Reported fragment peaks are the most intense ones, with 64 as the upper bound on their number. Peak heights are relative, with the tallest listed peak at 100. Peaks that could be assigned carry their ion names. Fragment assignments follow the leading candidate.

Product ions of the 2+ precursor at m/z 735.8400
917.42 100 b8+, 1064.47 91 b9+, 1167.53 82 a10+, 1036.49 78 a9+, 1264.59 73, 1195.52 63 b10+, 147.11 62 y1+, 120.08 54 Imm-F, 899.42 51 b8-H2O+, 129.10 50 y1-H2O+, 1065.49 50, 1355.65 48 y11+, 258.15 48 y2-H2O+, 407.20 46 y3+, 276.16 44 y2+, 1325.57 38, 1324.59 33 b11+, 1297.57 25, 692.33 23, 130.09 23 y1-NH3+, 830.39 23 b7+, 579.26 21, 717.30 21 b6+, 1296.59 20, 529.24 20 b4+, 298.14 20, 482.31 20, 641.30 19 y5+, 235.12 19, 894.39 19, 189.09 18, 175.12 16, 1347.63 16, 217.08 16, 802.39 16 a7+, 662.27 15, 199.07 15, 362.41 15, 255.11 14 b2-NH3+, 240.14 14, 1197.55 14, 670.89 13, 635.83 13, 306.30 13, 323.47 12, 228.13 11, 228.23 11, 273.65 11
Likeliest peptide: DRQEGMISFMEK - 99%
Modified residues: none | Molecular formula: C61H99N17O21S2 | Monoisotopic mass: 1469.6643 Da | Mass error: +0.8 ppm | Matched intensity: 64% | Bond coverage: 8 of 11 | Order not shown by the fragments: R2-E4, G5-M6

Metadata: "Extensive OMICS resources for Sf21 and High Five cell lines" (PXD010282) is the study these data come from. Organisms in this study: Spodoptera frugiperda and Trichoplusia ni. Sample conditions: strain: High Five; material: cells; extract: tryptic peptides, high pH reversed-phase prefractionated; method: MaxQuant Andromeda peak list, HCD FTMS. Cleavage enzyme: trypsin. Where isotope peaks gave a fragment's charge, it was converted to its singly charged m/z.